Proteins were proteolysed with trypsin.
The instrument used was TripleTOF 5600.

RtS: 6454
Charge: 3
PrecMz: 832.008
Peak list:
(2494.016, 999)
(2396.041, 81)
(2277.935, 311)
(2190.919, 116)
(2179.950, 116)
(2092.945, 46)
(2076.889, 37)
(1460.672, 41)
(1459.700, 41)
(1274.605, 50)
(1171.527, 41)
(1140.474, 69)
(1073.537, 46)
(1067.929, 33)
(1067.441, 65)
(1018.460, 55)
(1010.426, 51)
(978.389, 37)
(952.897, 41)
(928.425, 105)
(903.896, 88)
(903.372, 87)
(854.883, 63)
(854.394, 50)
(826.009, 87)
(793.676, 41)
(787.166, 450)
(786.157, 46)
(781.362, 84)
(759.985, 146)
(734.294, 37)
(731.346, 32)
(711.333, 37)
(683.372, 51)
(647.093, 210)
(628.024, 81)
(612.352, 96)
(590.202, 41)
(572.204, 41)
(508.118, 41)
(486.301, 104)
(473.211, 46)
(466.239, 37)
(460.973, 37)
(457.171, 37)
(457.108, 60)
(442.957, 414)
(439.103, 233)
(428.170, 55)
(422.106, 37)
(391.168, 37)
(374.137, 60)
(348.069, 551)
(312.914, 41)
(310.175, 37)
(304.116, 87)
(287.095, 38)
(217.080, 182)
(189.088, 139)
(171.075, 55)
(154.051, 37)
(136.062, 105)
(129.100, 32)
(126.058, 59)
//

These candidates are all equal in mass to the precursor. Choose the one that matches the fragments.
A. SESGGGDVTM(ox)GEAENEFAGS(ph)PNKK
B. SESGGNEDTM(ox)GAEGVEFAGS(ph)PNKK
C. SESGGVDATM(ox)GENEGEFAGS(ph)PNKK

Selected: A, SESGGGDVTM(ox)GEAENEFAGS(ph)PNKK. Ion types: b and y; matched: 14 for A, 9 for B and 9 for C.

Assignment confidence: 0.99
Annotated peaks:
- 486.301: y4
- 781.362: y7
- 928.425: y8
- 1171.527: y10
- 903.372: y16^2
- 952.897: y17^2
- 1010.426: y18^2
- 2076.889: y19
- 1067.441: y20^2
- 2190.919: y21
- 2277.935: y22
- 759.985: y22^3
- 217.080: b2
- 304.116: b3
- 590.202: b7
- 612.352: y6-98
- 683.372: y7-98
- 1073.537: y10-98
- 1459.700: y14-98
- 854.394: y16-98^2
- 1018.460: y20-98^2
- 2092.945: y21-98
- 2179.950: y22-98
- 457.171: b6-18
- 572.204: b7-18
- 189.088: a2
- 826.009: parent-18^3
- 2494.016: parent